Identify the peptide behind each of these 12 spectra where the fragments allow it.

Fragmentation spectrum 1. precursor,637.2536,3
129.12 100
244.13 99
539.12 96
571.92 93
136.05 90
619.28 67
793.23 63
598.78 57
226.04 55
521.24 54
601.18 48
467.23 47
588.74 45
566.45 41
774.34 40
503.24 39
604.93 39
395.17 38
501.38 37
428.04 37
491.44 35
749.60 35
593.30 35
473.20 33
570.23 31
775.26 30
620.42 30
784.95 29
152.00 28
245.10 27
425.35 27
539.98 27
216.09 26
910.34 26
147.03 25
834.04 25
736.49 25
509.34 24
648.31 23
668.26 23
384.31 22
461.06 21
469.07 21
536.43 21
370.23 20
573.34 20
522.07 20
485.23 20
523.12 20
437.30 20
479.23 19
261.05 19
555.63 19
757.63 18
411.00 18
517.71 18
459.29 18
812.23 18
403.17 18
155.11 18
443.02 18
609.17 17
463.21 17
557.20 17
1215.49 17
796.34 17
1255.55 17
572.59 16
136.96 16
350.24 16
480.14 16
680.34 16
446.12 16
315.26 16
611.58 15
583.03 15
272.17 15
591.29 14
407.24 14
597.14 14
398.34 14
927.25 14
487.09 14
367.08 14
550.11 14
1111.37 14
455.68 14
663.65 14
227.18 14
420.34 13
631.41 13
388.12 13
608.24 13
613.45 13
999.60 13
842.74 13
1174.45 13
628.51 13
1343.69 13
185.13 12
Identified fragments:
129.12: y1-18
244.13: y2
226.04: y2-18
774.34: y7
604.93: p-98(3+)
784.95: b14-98(2+)
910.34: b8-98
147.03: y1
834.04: b14(2+)
509.34: y9(2+)
459.29: y4
315.26: b3
597.14: b5 or b10(2+)
398.34: b7-98(2+)
455.68: b8-98(2+)
631.41: p-18(3+)
What it could be:
* KADS[+79.9663]DS[+79.9663]EDKGEESKPK | high, 95%
Observed mass: 1908.739 Da

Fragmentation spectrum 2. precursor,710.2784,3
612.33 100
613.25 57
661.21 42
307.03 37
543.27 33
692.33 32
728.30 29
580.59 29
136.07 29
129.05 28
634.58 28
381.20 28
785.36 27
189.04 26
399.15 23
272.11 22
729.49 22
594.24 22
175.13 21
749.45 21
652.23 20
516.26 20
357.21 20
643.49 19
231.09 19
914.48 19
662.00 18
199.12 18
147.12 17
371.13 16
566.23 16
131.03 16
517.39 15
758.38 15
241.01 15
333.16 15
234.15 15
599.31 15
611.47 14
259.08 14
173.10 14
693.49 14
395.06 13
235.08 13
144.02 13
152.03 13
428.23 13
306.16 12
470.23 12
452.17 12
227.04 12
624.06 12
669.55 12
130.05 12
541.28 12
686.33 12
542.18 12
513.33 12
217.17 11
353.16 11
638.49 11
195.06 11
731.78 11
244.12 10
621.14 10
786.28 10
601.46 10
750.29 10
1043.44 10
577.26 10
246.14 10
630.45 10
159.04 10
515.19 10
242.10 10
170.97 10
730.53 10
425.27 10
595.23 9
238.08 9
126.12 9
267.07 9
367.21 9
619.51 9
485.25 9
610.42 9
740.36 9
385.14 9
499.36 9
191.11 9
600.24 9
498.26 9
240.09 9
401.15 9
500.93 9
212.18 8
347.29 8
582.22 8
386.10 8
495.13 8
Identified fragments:
543.27: b11(2+)
692.33: b14-18(2+)
728.30: y6
785.36: y7
399.15: b4-18
516.26: b5
231.09: a2
914.48: y8
147.12: y1
333.16: y3
599.31: y5
259.08: b2
470.23: y4
786.28: y7+i
1043.44: y9
246.14: y2
What it could be:
* EEGTVGSGDS[+79.9663]SEEGEEHSVK | low, 55%
* EEGTVGSGDSS[+79.9663]EEGEEHSVK | low, 40%
The doubt is over which residue is modified.
Observed mass: 2127.813 Da

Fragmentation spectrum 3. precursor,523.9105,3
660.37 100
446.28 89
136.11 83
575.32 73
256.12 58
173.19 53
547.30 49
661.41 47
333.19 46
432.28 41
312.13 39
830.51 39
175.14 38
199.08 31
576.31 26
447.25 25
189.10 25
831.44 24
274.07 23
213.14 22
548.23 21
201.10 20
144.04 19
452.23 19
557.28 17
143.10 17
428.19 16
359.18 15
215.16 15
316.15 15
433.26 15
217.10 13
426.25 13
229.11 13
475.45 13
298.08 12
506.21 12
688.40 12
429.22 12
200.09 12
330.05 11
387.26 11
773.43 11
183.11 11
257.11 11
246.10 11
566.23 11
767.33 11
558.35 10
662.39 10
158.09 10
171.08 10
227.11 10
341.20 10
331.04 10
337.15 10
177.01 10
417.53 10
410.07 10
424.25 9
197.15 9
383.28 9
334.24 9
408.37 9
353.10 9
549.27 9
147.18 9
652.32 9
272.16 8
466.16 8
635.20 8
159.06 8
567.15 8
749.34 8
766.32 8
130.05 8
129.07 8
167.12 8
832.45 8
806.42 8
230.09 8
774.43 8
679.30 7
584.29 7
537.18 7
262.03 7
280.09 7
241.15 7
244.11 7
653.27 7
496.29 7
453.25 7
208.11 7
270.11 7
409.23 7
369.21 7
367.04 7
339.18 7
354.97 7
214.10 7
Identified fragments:
446.28: y4
575.32: y5
173.19: a2
333.19: y3
175.14: y1
576.31: y5+i
447.25: y4+i
201.10: b2
557.28: y5-18
316.15: y3-17
229.11: y2-17
688.40: y6
183.11: b2-18
246.10: y2
635.20: b6-18
167.12: y3(2+)
270.11: b3-18
What it could be:
* SLSS[+79.9663]PTDNLELSAR | moderate, 65%
* SLS[+79.9663]SPTDNLELSAR | very low, 20%
* SLSSPT[+79.9663]DNLELSAR | very low, 15%
The doubt is over which residue is modified.
Observed mass: 1568.710 Da

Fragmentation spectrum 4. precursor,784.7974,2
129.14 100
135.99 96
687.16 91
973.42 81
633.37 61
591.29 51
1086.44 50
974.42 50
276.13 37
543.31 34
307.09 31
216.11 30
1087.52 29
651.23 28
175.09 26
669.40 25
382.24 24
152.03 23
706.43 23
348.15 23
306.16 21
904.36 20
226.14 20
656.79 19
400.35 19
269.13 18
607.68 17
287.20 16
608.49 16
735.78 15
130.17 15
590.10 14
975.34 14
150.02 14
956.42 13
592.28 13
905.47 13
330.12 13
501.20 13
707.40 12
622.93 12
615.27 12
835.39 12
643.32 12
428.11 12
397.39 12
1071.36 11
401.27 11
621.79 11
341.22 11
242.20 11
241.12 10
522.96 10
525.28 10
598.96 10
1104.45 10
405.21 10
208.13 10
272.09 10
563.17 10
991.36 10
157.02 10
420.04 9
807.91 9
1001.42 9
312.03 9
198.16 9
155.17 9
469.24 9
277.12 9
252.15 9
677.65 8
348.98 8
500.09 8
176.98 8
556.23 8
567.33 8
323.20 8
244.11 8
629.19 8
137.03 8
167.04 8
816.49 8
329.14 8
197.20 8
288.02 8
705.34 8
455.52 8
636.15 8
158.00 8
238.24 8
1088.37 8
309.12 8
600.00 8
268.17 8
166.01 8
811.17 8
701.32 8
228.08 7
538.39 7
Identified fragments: no assignments
What it could be: none found
Observed mass: 1567.580 Da

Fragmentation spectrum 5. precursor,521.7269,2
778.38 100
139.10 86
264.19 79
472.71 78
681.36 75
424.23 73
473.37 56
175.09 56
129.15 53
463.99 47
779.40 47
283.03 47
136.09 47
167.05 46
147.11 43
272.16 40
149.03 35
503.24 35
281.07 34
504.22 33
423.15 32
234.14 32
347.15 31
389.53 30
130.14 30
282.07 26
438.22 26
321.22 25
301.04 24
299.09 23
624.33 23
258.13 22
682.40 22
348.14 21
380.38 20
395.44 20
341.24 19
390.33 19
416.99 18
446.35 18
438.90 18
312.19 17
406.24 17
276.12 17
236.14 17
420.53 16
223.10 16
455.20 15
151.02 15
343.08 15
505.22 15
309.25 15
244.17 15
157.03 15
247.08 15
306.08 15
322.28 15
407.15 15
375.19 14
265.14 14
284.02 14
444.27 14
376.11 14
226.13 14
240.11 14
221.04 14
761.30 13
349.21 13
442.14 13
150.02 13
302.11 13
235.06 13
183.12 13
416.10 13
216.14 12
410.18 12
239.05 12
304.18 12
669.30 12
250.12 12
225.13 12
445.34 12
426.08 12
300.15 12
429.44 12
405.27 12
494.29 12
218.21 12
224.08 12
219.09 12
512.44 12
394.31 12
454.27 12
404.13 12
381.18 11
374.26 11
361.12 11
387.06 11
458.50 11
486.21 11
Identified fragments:
778.38: y7
264.19: b3-98
472.71: p-98(2+)
681.36: y6
175.09: y1
779.40: y7+i
167.05: b2-98
321.22: b4-98
624.33: y5
682.40: y6+i
312.19: y2
247.08: b2-18
426.08: y3
What it could be:
* S[+79.9663]PPGTPNHR | very high, 99%
Observed mass: 1041.439 Da

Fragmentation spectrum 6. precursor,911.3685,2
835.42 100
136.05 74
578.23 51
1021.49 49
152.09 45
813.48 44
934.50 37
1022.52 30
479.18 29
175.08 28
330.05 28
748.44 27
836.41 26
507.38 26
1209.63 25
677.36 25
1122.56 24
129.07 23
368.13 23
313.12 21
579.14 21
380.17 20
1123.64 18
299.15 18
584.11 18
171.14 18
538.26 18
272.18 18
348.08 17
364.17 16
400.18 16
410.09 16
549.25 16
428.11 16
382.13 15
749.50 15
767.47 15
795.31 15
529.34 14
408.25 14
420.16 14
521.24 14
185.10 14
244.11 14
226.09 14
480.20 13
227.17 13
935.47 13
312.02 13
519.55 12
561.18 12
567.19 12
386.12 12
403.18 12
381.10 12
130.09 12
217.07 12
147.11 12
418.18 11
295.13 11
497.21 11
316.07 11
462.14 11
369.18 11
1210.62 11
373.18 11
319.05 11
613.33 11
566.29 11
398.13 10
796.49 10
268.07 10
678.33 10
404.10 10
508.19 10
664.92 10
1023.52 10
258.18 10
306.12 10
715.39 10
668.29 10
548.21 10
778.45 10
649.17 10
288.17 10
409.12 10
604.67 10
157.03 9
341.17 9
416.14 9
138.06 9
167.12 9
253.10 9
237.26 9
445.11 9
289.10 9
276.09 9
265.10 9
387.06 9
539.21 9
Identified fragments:
835.42: y8
578.23: y5
1021.49: y10
934.50: y9
1022.52: y10+i
175.08: y1
748.44: y7
836.41: y8+i
507.38: y4
1209.63: y12
677.36: y6
1122.56: y11
579.14: y5+i
1123.64: y11+i
400.18: b4-98
749.50: y7+i
420.16: y3
935.47: y9+i
403.18: y3-17
217.07: b2
418.18: y8(2+)
1210.62: y12+i
678.33: y6+i
508.19: y4+i
306.12: y2
288.17: y2-18
What it could be:
* ESS[+79.9663]NDSTSVSAVASNMR | high, 85%
* ES[+79.9663]SNDSTSVSAVASNMR | very low, 15%
The doubt is over which residue is modified.
Observed mass: 1820.722 Da

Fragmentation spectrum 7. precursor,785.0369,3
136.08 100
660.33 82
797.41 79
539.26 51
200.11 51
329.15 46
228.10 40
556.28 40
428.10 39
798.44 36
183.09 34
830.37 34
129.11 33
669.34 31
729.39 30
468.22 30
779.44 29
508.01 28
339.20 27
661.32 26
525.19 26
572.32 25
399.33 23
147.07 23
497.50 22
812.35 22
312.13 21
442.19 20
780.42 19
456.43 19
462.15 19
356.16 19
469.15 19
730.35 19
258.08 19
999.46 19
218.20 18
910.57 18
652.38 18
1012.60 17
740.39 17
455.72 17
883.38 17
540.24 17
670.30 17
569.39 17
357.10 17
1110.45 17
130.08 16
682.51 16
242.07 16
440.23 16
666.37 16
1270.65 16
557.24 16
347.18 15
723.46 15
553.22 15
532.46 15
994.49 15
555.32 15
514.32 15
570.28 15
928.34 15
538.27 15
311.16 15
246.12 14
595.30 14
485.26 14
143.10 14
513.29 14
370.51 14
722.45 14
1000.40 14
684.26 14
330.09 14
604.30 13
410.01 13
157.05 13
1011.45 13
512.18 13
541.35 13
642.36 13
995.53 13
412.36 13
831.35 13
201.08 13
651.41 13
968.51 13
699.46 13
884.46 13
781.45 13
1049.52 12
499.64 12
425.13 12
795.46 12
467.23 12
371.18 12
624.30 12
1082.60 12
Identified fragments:
660.33: y6
797.41: b8
539.26: b5-17
200.11: a2 or y2-18
329.15: y3-18
228.10: b2
556.28: b5
798.44: b8+i
830.37: y8-98
129.11: y1-18
669.34: b6
729.39: y7-98
468.22: b4-17
339.20: b3-17
661.32: y6+i
147.07: y1
462.15: y4
356.16: b3
999.46: y9 or y20(2+)
218.20: y2
910.57: b9
740.39: b7
540.24: b5-17+i
670.30: b6+i
1110.45: y10-17
557.24: b5+i
347.18: y3
928.34: y8
538.27: b5-18
485.26: b4
722.45: y14(2+) or b7-18
831.35: y8-98+i
467.23: b4-18
What it could be:
* QVQEAIAGISSAAQATS[+79.9663]PTDEAK | high, 95%
Observed mass: 2352.089 Da

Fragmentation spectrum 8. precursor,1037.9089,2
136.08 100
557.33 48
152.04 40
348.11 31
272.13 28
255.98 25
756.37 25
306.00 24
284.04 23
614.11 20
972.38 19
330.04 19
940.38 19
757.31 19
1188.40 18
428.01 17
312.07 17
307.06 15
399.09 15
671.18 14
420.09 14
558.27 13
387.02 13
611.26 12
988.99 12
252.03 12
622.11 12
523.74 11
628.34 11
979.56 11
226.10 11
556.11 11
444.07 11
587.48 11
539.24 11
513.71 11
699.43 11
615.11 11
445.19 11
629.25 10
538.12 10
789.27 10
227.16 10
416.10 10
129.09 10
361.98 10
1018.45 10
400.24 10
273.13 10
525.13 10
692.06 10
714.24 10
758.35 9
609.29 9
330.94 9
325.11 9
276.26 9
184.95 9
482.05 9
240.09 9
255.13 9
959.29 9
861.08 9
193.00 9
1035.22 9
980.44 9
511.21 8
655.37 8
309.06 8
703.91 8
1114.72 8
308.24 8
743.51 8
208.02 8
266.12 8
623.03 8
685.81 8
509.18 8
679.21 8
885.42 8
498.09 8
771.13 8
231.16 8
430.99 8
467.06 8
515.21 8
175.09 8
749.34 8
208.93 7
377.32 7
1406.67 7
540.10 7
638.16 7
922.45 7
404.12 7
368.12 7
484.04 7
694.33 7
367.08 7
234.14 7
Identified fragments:
557.33: y5
272.13: y2
756.37: y8
284.04: b3-98
972.38: y10
1188.40: y12
399.09: b4-98
671.18: b6
558.27: y5+i
611.26: y6-17
988.99: p-98(2+)
628.34: y6
556.11: a5
539.24: y5-18
699.43: y7
789.27: b8-98
184.95: b2-98
255.13: y2-17 or a2
885.42: y9
175.09: y1
What it could be:
* S[+79.9663]DVDSSSESESEGAAPSTPR | moderate, 65%
* SDVDSS[+79.9663]SESESEGAAPSTPR | very low, 15%
* SDVDS[+79.9663]SSESESEGAAPSTPR | very low, 15%
* SDVDSSS[+79.9663]ESESEGAAPSTPR | very low, 10%
The doubt is over which residue is modified.
Observed mass: 2073.803 Da

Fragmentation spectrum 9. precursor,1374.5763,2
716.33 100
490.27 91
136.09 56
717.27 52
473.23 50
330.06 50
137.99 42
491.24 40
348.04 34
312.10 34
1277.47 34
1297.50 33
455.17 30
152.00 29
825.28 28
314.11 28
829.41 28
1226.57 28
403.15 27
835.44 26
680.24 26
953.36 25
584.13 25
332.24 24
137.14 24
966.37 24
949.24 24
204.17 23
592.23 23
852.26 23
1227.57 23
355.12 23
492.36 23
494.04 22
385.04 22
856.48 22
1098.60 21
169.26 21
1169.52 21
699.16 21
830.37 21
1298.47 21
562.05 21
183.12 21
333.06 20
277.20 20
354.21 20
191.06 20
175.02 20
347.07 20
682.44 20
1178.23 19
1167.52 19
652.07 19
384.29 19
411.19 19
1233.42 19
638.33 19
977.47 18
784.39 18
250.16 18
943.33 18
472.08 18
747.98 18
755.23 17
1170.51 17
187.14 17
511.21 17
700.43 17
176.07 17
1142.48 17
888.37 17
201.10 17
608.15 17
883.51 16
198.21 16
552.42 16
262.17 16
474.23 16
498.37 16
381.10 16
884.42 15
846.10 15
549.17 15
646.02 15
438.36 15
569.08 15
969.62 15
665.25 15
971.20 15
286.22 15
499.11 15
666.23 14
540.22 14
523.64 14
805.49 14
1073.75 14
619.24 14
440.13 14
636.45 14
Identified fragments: no assignments
What it could be: none found
Observed mass: 2747.138 Da

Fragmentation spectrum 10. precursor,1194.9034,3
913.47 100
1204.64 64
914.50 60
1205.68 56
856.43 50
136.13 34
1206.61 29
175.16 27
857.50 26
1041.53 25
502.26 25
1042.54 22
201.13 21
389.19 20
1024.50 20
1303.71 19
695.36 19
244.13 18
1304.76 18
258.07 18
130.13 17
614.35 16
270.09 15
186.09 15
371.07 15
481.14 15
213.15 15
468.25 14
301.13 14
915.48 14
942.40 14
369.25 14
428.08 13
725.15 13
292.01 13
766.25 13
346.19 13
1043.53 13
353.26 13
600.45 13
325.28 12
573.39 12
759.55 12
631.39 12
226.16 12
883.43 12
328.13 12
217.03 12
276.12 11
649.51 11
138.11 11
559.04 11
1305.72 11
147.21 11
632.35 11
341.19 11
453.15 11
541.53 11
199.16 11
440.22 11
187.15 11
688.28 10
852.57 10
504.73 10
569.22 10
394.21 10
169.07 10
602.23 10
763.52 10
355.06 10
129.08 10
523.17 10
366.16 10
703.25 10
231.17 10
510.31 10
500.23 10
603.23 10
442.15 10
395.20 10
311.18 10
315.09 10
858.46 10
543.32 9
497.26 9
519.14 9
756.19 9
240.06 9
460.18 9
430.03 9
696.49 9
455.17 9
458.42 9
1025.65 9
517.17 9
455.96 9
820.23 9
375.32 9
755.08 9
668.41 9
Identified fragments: no assignments
What it could be: no confident match
Observed mass: 3581.688 Da

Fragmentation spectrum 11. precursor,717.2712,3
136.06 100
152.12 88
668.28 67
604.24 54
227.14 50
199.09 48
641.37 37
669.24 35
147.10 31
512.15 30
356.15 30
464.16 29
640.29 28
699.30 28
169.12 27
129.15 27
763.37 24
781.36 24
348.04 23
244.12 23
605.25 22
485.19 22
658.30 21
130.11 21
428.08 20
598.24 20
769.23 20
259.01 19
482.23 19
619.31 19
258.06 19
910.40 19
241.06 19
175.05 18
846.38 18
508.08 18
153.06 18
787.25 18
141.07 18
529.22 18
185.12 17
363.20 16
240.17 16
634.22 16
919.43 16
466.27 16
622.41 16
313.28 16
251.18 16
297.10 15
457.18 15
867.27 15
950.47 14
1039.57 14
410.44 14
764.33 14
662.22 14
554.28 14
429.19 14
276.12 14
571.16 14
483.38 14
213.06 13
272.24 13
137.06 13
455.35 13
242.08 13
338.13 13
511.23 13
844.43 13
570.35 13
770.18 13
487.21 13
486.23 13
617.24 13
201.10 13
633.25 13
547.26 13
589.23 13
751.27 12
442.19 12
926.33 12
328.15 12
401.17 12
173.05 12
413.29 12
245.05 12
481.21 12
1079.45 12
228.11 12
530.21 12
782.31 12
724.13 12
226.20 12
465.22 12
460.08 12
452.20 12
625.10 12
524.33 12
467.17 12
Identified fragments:
668.28: y6
199.09: b2-98
669.24: y6+i
147.10: y1
464.16: y4
781.36: y7
658.30: b6-98
910.40: y8
787.25: b7-98
363.20: y3
297.10: b2
867.27: b7-18
1039.57: y9
276.12: y2
633.25: y11(2+)
328.15: b3-98
782.31: y7+i
465.22: y4+i
What it could be:
* ES[+79.9663]ESDQEPEEEIGM[+15.9949]TSEK | moderate, 80%
* ESES[+79.9663]DQEPEEEIGM[+15.9949]TSEK | very low, 20%
The doubt is over which residue is modified.
Observed mass: 2148.792 Da

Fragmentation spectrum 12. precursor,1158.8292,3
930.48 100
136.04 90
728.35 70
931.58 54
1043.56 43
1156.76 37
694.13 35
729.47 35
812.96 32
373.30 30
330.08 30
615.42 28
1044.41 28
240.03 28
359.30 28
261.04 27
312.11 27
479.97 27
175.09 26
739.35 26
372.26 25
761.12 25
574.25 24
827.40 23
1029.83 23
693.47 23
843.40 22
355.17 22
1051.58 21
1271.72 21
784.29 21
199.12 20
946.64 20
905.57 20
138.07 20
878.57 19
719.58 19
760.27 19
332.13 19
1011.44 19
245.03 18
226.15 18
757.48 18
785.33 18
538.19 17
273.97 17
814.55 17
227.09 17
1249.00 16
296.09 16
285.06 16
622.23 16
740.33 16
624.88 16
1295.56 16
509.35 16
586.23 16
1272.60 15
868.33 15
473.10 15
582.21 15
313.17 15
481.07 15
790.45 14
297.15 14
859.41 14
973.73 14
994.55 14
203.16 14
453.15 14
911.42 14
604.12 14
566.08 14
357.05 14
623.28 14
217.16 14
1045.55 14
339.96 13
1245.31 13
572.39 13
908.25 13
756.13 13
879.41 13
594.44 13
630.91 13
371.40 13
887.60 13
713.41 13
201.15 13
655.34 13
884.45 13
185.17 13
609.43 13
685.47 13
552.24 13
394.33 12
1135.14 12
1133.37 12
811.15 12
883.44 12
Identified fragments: no assignments
What it could be: no peptide assigned
Observed mass: 3473.466 Da

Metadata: Species of origin: Mus musculus. Instrument used: Orbitrap Fusion Lumos. MS2 resolution: low (0.5 m/z tolerance).